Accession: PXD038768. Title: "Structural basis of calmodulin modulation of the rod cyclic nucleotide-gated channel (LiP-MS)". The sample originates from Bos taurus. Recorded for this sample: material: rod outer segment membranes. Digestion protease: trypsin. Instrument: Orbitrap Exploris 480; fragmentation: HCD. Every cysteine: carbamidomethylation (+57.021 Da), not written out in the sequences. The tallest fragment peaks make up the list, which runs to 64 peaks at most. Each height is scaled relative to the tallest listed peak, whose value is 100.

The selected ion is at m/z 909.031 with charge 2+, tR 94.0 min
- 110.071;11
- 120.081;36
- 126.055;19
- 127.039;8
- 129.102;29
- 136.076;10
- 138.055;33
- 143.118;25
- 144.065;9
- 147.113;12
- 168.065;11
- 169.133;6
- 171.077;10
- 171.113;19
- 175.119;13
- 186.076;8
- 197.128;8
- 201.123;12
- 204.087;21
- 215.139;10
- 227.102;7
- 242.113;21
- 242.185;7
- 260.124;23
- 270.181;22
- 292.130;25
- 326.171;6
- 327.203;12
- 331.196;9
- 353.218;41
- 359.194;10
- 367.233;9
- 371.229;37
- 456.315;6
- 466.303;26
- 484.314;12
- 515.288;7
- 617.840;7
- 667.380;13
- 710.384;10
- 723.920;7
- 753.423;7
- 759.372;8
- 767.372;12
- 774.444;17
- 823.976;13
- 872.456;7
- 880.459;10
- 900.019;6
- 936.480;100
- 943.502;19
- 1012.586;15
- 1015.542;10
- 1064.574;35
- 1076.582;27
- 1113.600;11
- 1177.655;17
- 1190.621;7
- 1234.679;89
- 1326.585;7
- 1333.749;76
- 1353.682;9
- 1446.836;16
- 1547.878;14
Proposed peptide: GIVTIVGLKPETTYAVR - very strong
Mods: none
Bonds covered: 10 of 16
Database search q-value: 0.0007
Ions assigned: {"175.119": "y1+", "710.384": "y6+", "936.480": "y8+", "1064.574": "y9+", "1177.655": "y10+", "1234.679": "y11+", "617.840": "y11++", "1333.749": "y12+", "667.380": "y12++", "1446.836": "y13+", "723.920": "y13++", "1547.878": "y14+", "774.444": "y14++", "823.976": "y15++", "171.113": "b2+", "270.181": "b3+", "371.229": "b4+", "484.314": "b5+", "353.218": "b4-H2O+", "466.303": "b5-H2O+", "143.118": "a2+", "242.185": "a3+", "456.315": "a5+", "900.019": "parent-H2O++", "197.128": "int(TI-H2O)", "201.123": "int(VT)", "215.139": "int(TI)", "227.102": "int(PE)", "136.076": "Imm-Y"}